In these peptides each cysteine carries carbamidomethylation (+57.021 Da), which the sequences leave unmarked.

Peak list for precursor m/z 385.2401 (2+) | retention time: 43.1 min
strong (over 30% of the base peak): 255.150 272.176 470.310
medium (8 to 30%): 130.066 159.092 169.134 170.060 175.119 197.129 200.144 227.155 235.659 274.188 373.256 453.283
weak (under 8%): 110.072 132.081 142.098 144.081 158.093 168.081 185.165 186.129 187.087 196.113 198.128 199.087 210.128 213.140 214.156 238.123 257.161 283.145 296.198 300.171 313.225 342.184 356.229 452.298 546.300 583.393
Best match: WLPVVR 99%
PTMs: none
Intensity explained: 63%
Backbone bonds with an ion: 5 of 5
Precursor neutral mass: 768.466 Da
Annotated peaks:
y1-17	158.093
imm W	159.092
int PV-28	169.134
y1	175.119
int PV	197.129
y4(2+)	235.659
y2-17	257.161
a2	272.176
y2	274.188
int PVV	296.198
b2	300.171
y3-17	356.229
y3	373.256
y4-18	452.298
y4-17	453.283
y4	470.310
y5	583.393

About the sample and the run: The sample was sourced from Homo sapiens. MS2 fragmentation method: HCD.